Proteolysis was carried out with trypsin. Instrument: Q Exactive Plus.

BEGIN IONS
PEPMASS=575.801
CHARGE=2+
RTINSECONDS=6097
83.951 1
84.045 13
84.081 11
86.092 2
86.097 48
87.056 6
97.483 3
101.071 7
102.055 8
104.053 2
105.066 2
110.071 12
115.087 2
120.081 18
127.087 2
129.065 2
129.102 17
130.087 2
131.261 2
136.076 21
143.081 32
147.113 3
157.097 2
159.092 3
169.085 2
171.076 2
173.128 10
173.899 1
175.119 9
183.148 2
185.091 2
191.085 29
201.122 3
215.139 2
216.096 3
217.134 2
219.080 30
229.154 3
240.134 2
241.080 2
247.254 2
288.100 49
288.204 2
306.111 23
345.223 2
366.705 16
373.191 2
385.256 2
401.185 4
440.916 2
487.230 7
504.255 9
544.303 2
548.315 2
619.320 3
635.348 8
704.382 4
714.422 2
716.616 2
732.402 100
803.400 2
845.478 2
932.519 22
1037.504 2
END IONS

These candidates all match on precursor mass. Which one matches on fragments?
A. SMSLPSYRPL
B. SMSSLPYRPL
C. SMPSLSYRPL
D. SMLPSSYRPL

The answer is SMSLPSYRPL, option A.

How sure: 0.99
Interpreted peaks:
229.15 y2 +PL
385.26 y3 +R
548.32 y4 +Y
635.35 y5 +S
732.40 y6 +P
366.71 y6++
845.48 y7 +L
932.52 y8 +S
219.08 b2 +SM
306.11 b3 +S
288.10 b3-H2O
401.19 b4-H2O
191.09 a2
157.10 int PS-CO
173.13 int SL-CO
185.09 int PS
201.12 int SL
504.26 int PSYR
86.10 immonium L/I
104.05 immonium M
136.08 immonium Y